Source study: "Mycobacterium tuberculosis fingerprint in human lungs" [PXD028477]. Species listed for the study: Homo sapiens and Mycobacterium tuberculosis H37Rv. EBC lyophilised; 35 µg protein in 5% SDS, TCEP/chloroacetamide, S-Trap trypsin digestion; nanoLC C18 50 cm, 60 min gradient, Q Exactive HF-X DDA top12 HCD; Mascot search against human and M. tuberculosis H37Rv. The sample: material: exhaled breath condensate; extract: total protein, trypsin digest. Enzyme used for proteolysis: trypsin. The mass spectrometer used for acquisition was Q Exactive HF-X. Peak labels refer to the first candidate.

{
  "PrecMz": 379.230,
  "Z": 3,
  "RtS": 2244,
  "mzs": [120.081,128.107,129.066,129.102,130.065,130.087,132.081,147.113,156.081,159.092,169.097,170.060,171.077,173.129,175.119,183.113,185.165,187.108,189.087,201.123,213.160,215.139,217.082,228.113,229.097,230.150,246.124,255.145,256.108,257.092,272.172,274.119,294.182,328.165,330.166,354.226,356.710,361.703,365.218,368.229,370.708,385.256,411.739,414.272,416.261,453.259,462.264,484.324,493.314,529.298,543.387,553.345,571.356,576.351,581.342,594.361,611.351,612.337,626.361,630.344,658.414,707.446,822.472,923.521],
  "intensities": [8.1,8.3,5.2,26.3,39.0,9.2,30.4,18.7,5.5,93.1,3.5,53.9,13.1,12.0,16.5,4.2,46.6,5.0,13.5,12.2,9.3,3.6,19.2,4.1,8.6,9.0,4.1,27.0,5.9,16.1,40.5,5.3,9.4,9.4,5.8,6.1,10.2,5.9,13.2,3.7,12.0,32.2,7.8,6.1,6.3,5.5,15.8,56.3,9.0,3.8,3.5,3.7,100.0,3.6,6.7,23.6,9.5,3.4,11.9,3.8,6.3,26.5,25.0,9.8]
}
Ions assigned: no ion series assigned
Best candidate: unknown